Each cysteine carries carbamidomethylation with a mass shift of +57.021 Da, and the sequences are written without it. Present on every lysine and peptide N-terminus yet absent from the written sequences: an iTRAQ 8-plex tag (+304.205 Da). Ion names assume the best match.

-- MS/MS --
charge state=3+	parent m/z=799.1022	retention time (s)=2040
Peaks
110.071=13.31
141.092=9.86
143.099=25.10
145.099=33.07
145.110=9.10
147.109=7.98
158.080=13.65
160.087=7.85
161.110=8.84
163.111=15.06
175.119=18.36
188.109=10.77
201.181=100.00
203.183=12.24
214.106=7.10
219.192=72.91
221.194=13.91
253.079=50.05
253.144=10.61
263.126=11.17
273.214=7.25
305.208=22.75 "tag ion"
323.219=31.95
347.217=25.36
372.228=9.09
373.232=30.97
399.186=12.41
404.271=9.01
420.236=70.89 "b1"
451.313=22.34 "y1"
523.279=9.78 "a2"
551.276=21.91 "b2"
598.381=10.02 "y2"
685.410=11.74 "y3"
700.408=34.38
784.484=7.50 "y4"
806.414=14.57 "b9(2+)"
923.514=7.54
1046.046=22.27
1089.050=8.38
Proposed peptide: DMPSEAKEDVSFK
Conf.: near certain, 99%
PTMs: only the fixed ones
Chemical formula: C84[13C]21H171N24[15N]3O33S
Theoretical neutral mass: 2394.2869 Da
Matched intensity: 23%
Bond coverage: 6 of 12
Observed mass: 2394.285 Da
Peptide ends: one end was not made by the enzyme
Order not shown by the fragments: P3-D9

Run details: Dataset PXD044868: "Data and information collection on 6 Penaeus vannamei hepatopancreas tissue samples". Sample from Penaeus vannamei. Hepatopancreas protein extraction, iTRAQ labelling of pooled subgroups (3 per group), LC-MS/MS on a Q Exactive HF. Experimental condition: material: hepatopancreas; treatment: white spot syndrome virus infection; time: 12 h post infection. Digest: trypsin. Measured on Q Exactive HF.